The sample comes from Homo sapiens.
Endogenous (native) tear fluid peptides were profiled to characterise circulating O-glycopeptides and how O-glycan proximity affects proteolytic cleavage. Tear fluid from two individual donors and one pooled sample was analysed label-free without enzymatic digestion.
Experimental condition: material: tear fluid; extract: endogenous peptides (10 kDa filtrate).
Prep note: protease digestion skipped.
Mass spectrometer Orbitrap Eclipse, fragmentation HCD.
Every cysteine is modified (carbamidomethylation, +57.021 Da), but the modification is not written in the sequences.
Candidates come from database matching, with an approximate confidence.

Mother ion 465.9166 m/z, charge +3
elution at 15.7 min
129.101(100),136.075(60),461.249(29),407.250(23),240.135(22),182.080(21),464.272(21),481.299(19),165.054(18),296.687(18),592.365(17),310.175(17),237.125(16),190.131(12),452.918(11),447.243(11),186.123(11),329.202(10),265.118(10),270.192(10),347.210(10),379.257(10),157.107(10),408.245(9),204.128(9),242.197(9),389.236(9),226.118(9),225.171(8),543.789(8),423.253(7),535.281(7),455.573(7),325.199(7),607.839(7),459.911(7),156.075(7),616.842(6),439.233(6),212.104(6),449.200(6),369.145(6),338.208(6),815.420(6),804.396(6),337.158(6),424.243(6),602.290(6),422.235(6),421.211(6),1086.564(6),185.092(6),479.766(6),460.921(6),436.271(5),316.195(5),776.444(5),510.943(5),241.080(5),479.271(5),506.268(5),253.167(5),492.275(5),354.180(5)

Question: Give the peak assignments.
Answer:
182.080	y1
310.175	y2
270.192	b2
407.250	b3
204.128	b3++
464.272	b4
592.365	b5
296.687	b5++
347.210	b6++
479.271	b8++
1086.564	b9
543.789	b9++
607.839	b10++
421.211	y3-H2O
253.167	b2-NH3
389.236	b3-H2O
447.243	b4-NH3
338.208	b6-H2O++
776.444	b7-H2O
242.197	a2
379.257	a3
459.911	precursor-H2O+++
186.123	int(GK)
265.118	int(TY)
136.075	Imm-Y

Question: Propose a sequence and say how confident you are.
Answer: RLHGKTTYEKY - 0.99